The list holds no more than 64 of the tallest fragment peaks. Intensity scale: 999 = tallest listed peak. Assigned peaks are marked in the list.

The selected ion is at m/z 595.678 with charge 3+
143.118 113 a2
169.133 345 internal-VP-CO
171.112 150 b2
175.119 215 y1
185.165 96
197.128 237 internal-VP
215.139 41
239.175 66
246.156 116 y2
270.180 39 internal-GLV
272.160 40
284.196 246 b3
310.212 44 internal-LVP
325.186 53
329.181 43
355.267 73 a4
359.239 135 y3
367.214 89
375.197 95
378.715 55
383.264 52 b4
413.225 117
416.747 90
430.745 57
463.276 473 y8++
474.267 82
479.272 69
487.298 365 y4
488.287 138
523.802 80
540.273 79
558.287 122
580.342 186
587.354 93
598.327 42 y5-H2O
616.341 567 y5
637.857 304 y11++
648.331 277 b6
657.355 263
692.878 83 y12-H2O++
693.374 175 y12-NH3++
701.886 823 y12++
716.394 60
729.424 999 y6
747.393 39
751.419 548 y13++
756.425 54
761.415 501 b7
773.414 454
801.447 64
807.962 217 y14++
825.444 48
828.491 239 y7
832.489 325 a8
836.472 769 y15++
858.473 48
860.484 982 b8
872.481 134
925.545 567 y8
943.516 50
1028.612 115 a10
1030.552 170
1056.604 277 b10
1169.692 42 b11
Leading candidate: IGLVQDLVPVLEQIAR with a sodium ion in place of a proton (+21.982 Da); the site is not settled [fairly confident, 90%]
Measured neutral mass: 1784.012 Da

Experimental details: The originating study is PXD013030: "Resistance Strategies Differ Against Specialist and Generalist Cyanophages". Enzyme: trypsin. The fragmentation method was HCD, and the measurements were made on Q Exactive.